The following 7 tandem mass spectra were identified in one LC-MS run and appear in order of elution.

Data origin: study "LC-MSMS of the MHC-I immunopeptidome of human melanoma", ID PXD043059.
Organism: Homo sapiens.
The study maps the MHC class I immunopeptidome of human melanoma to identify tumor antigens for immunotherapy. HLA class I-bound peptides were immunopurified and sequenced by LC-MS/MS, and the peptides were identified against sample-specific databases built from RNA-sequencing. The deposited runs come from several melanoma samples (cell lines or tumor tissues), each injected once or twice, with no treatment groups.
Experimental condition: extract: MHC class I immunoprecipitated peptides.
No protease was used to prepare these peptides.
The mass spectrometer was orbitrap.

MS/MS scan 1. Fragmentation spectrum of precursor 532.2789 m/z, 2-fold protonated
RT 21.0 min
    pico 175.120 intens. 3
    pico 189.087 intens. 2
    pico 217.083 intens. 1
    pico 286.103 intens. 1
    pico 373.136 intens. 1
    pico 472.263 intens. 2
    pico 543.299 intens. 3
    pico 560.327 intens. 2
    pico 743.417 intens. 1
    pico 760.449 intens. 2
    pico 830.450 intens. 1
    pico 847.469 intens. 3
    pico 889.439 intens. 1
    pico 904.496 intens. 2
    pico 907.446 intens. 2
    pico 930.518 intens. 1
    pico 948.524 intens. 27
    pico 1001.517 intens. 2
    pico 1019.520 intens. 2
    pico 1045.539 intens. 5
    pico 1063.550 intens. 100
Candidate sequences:
* DTSSLAGTRR	99%
PTMs: none | Cleavages seen: 5 of 9 | Species: Homo sapiens | Order not fixed by the main ion series: S4-L5, A6-R9
Ion assignments:
* 175.120 = y1
* 560.327 = y5
* 760.449 = y7
* 847.469 = y8
* 948.524 = y9
* 217.083 = b2
* 889.439 = b9
* 472.263 = y4-NH3
* 543.299 = y5-NH3
* 743.417 = y7-NH3
* 830.450 = y8-NH3
* 930.518 = y9-H2O
* 286.103 = b3-H2O
* 373.136 = b4-H2O
* 189.087 = a2
* 1063.550 = parent

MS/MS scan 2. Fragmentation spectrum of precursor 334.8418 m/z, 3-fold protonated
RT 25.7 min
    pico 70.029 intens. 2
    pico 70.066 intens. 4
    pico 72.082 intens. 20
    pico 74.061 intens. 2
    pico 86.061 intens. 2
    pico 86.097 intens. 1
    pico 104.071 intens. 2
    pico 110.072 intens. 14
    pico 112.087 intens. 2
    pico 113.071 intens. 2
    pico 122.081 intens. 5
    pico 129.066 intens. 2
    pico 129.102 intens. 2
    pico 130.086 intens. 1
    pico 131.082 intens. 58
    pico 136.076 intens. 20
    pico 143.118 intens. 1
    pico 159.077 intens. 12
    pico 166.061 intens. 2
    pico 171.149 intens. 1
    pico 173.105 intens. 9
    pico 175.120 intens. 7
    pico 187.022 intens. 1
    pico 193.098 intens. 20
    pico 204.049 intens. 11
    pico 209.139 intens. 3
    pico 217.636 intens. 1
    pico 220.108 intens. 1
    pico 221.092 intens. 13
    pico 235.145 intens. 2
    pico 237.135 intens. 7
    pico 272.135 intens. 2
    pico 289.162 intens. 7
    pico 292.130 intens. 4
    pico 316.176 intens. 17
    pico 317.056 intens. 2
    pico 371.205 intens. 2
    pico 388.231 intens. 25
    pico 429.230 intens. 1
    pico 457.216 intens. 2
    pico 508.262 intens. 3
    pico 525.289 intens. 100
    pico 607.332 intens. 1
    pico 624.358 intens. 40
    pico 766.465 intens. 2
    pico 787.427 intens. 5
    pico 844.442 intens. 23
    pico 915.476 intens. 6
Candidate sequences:
* SAGYVHVNR	99%
PTMs: none | Cleavages seen: 8 of 8 | Species: Homo sapiens | Order not fixed by the main ion series: none
Ion assignments:
* 175.120 = y1
* 289.162 = y2
* 388.231 = y3
* 525.289 = y4
* 624.358 = y5
* 787.427 = y6
* 844.442 = y7
* 915.476 = y8
* 159.077 = b2
* 272.135 = y2-NH3
* 371.205 = y3-NH3
* 508.262 = y4-NH3
* 607.332 = y5-NH3
* 131.082 = a2
* 129.066 = internal AG
* 193.098 = internal GY-CO
* 209.139 = internal VH-CO
* 221.092 = internal GY
* 237.135 = internal VH
* 292.130 = internal AGY
* 457.216 = internal GYVH
* 72.082 = V immonium
* 110.072 = H immonium
* 112.087 = R-NH3 immonium
* 136.076 = Y immonium

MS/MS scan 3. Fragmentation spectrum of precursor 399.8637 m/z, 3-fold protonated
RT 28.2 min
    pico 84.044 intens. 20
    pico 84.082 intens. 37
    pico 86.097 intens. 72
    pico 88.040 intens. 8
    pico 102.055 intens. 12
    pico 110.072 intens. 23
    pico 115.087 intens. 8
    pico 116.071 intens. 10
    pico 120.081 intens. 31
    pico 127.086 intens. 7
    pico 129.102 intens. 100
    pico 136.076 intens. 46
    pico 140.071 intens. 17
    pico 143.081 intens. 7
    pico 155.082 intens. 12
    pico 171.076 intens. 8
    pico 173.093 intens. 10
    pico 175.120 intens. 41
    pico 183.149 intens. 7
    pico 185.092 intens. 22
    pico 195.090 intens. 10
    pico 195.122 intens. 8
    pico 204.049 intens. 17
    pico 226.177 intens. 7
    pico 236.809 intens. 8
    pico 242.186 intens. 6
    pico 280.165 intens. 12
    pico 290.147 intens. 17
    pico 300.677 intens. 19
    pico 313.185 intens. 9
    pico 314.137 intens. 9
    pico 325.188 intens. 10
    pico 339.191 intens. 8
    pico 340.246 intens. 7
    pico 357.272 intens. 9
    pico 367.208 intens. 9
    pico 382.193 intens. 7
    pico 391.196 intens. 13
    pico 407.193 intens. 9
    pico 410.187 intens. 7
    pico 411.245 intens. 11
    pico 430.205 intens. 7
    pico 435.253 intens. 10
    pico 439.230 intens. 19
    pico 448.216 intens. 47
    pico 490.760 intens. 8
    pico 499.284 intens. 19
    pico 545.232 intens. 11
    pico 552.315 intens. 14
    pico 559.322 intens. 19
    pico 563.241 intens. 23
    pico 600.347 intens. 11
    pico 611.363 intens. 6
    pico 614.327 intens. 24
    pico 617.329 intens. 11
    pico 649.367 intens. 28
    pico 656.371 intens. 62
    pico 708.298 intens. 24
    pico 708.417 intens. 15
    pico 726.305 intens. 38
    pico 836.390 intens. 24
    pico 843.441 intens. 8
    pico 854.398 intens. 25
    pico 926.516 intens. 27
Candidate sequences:
* ETIKYDGTDR	99%
PTMs: none | Cleavages seen: 7 of 9 | Species: Homo sapiens | Order not fixed by the main ion series: E1-I3
Ion assignments:
* 175.120 = y1
* 290.147 = y2
* 391.196 = y3
* 448.216 = y4
* 563.241 = y5
* 726.305 = y6
* 854.398 = y7
* 430.205 = y4-H2O
* 545.232 = y5-H2O
* 708.298 = y6-H2O
* 836.390 = y7-H2O
* 617.329 = b5-H2O
* 102.055 = a1
* 407.193 = internal KYD
* 84.044 = E-H2O immonium
* 84.082 = K-NH3 immonium
* 86.097 = L/I immonium
* 88.040 = D immonium
* 136.076 = Y immonium

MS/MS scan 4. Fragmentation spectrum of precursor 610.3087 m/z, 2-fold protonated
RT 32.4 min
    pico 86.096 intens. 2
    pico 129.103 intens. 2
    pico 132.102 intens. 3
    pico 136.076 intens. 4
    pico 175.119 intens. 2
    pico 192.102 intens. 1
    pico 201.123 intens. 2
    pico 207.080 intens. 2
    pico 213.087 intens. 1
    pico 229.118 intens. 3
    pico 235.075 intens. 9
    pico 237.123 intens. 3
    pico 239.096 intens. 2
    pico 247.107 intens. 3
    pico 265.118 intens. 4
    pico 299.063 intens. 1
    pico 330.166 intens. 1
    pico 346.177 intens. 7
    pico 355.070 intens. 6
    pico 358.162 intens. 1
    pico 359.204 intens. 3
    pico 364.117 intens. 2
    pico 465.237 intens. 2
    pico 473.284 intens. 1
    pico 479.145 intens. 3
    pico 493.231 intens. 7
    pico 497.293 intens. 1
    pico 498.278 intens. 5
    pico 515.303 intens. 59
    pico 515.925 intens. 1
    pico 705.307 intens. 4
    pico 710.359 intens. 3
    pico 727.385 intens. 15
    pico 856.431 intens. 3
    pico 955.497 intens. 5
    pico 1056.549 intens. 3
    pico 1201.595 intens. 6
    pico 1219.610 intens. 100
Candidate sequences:
* YTVEPDPRSR	99%
PTMs: none | Cleavages seen: 6 of 9 | Species: Homo sapiens | Order not fixed by the main ion series: P5-D6, P7-S9
Ion assignments:
* 175.119 = y1
* 515.303 = y4
* 727.385 = y6
* 856.431 = y7
* 955.497 = y8
* 1056.549 = y9
* 265.118 = b2
* 493.231 = b4
* 705.307 = b6
* 497.293 = y4-H2O
* 498.278 = y4-NH3
* 710.359 = y6-NH3
* 247.107 = b2-H2O
* 346.177 = b3-H2O
* 237.123 = a2
* 465.237 = a4
* 1219.610 = parent
* 201.123 = internal TV
* 213.087 = internal PD
* 229.118 = internal VE
* 330.166 = internal TVE
* 136.076 = Y immonium

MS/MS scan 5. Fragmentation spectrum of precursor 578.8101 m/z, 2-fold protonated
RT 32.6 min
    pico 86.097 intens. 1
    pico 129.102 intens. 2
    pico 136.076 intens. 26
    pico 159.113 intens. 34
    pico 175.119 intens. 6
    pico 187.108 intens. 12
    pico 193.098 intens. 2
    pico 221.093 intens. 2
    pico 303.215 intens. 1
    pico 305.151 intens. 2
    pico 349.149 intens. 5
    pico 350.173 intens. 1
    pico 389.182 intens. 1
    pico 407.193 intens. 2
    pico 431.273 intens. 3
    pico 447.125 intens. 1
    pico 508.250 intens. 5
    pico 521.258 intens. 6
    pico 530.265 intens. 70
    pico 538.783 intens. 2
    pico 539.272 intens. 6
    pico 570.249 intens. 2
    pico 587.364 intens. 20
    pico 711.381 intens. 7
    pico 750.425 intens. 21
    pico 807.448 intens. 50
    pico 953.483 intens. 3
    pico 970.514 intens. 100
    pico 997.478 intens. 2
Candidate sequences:
* SVYGYGVQKR	99%
PTMs: none | Cleavages seen: 7 of 9 | Species: Homo sapiens | Order not fixed by the main ion series: S1-V2, G6-V7
Ion assignments:
* 175.119 = y1
* 303.215 = y2
* 431.273 = y3
* 587.364 = y5
* 750.425 = y6
* 807.448 = y7
* 970.514 = y8
* 187.108 = b2
* 350.173 = b3
* 407.193 = b4
* 953.483 = y8-NH3
* 389.182 = b4-H2O
* 159.113 = a2
* 193.098 = internal YG-CO
* 221.093 = internal YG
* 136.076 = Y immonium

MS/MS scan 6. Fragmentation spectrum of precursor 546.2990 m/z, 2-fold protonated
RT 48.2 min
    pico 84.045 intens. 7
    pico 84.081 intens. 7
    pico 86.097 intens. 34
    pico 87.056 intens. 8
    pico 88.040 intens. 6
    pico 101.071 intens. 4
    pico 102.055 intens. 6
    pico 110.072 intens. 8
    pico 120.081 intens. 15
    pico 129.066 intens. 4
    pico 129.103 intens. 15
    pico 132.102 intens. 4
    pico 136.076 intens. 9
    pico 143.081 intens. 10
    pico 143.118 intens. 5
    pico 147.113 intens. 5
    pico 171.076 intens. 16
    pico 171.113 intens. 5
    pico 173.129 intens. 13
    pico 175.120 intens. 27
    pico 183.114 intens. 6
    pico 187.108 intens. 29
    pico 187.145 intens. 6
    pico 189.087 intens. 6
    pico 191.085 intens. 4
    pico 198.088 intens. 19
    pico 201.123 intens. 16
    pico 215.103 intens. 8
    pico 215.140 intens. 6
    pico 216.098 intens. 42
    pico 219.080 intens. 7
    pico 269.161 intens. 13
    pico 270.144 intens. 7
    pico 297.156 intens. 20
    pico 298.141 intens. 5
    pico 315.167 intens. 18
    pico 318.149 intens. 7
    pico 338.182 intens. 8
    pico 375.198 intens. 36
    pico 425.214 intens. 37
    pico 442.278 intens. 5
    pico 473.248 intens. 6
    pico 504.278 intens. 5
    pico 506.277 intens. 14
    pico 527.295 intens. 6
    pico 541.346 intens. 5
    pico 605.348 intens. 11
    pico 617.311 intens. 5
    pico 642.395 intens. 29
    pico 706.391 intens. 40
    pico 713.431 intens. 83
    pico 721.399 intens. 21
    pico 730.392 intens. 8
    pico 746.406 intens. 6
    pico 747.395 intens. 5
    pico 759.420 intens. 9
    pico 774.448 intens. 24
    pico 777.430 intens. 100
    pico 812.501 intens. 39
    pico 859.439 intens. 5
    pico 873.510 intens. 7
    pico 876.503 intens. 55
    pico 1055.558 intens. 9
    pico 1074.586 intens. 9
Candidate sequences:
* NTVATVM(+15.99)ALR	99%
PTMs: oxidation on M7 | Cleavages seen: 6 of 9 | Species: Homo sapiens | Order not fixed by the main ion series: N1-T2, M7-L9
Ion assignments:
* 175.120 = y1
* 506.277 = y4
* 605.348 = y5
* 706.391 = y6
* 777.430 = y7
* 876.503 = y8
* 216.098 = b2
* 315.167 = b3
* 442.278 = y4-CH4SO
* 541.346 = y5-CH4SO
* 642.395 = y6-CH4SO
* 713.431 = y7-CH4SO
* 759.420 = y7-H2O
* 812.501 = y8-CH4SO
* 198.088 = b2-H2O
* 297.156 = b3-H2O
* 298.141 = b3-NH3
* 87.056 = a1
* 318.149 = internal VM(+15.99)A
* 86.097 = L/I immonium

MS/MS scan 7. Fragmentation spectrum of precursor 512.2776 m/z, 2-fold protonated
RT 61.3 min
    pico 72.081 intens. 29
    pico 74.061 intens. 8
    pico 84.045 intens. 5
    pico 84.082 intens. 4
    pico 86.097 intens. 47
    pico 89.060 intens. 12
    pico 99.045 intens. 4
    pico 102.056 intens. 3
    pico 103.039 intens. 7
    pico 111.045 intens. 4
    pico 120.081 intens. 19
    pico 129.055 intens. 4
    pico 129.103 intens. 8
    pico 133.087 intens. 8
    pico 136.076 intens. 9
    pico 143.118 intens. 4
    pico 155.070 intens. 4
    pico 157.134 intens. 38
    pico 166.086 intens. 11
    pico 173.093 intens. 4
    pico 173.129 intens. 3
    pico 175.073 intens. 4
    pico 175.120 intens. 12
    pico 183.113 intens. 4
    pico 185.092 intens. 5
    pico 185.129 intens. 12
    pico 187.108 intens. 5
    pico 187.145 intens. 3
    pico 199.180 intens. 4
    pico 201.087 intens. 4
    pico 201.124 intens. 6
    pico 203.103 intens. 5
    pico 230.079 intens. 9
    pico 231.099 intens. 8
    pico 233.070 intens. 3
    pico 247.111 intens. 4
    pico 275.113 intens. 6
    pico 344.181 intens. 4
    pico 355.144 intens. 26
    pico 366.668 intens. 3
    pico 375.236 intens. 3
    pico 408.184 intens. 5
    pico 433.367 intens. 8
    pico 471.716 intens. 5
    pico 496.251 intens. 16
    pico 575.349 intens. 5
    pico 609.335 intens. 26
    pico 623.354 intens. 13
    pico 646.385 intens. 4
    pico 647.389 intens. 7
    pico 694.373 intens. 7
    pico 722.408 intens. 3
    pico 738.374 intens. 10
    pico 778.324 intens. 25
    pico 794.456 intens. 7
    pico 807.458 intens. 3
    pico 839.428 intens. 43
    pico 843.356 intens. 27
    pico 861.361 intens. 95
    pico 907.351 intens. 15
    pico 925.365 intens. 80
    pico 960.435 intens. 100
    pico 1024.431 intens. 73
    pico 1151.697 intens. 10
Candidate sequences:
* AITELSFSR	98%
PTMs: none | Cleavages seen: 5 of 8 | Species: Homo sapiens | Order not fixed by the main ion series: A1-I2, S6-S8
Ion assignments:
* 175.120 = y1
* 496.251 = y4
* 609.335 = y5
* 738.374 = y6
* 839.428 = y7
* 185.129 = b2
* 157.134 = a2
* 344.181 = internal ITE
* 74.061 = T immonium
* 84.045 = E-H2O immonium
* 86.097 = L/I immonium
* 102.056 = E immonium
* 120.081 = F immonium